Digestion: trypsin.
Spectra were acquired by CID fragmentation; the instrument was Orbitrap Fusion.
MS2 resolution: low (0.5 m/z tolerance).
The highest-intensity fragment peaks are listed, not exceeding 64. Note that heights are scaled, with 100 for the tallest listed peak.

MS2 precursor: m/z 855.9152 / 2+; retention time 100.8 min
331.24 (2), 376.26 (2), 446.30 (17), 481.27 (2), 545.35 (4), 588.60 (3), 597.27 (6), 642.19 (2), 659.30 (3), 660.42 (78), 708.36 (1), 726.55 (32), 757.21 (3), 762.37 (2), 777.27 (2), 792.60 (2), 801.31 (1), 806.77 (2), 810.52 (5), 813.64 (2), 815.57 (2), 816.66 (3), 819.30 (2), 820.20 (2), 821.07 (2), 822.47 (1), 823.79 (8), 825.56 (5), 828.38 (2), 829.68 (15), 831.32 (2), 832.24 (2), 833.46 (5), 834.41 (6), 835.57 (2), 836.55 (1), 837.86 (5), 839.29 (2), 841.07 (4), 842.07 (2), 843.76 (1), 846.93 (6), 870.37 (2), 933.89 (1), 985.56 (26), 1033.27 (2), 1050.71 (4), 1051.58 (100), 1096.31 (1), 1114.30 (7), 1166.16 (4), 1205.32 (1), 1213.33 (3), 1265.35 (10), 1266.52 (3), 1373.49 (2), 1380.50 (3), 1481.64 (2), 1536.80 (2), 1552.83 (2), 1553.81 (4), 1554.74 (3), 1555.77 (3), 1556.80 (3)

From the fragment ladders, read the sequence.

The 2+ precursor ion, m/z 855.9152, has neutral mass 1709.816 Da.

y-ion ladder, read starting at the C-terminus, from H2O plus a proton (19.018):
y? 597.27: +578.25 = a gap (residues unknown)
y? 726.55: +129.28 = E
y? 1051.58: +325.03 = a gap (residues unknown)
y? 1265.35: +213.77 = a mass that would fit D + V, or L/I + T
y? 1380.50: +115.15 = D
End of the y ladder to MH+: 330.32 = T with the terminal +229.16

b series, N-terminal end first, starting from the mass of a proton (1.007):
b2 446.30: +445.29 = a mass that would fit D + T, or E + S, after taking off the terminal +229.16
b3 545.35: +99.05 = V
b4 660.42: +115.07 = D
b5 757.21: +96.79 = P
b6 870.37: +113.16 = L/I
b7 985.56: +115.19 = D

Putting the steps together: (tmt)-TDVDPLDE<gap 578.25>. This is not a full sequence. L = Leu or Ile.

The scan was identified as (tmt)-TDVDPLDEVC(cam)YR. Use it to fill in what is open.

Gap 578.25 -> VC(cam)YR (578.264)
Peptide mass: 1709.813 Da (calculated).

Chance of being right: 0.99
Matched peaks: 446.30 = b2, 545.35 = b3, 597.27 = y4, 660.42 = b4, 726.55 = y5, 757.21 = b5, 846.93 = p-H2O++, 870.37 = b6, 985.56 = b7, 1051.58 = y8, 1265.35 = y10, 1266.52 = y10 iso1, 1380.50 = y11